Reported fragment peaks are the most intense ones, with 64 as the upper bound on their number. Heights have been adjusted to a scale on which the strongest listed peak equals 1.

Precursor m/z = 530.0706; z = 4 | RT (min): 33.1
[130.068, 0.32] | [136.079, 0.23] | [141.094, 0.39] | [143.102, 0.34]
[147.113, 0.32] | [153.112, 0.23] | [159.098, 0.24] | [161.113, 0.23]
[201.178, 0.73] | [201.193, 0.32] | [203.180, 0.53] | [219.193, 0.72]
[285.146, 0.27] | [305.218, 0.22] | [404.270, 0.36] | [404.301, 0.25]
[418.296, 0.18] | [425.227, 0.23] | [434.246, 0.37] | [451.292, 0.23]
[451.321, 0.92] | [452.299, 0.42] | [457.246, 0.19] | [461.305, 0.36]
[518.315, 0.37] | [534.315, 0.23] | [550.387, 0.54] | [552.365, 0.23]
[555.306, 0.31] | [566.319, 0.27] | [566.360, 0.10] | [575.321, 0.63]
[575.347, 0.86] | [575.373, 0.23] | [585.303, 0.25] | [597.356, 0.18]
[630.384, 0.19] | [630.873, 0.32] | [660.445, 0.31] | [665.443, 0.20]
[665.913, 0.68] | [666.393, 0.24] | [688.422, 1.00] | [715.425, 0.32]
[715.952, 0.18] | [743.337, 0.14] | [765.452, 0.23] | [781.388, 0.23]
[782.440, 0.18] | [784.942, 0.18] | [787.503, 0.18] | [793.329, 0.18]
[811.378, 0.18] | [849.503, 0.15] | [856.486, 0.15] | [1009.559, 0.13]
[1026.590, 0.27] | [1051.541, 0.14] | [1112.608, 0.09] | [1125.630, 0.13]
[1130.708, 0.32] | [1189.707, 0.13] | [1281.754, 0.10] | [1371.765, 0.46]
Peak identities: 451.321: y1, 550.387: y2, 1130.708: y7, 630.384: y8^2, 665.913: y9^2, 715.425: y10^2, 461.305: b2, 518.315: b3, 575.347: b4, 688.422: b5, 787.503: b6, 1371.765: b11
Interpretation: (itraq8)-VGGGLVAELRDPVVK(itraq8)
Confidence: secure, 99%
Theoretical neutral mass: 2116.2829 Da
Cleavages seen: 10 of 14
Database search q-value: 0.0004

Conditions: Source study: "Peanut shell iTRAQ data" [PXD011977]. The analysed material came from Arachis hypogaea. Recorded for this sample: run type: fraction series; material: shell; extract: high-pH reversed-phase peptide fraction; itraq channels: mixed treatment conditions. The digestion used trypsin. Instrument of acquisition: TripleTOF 5600.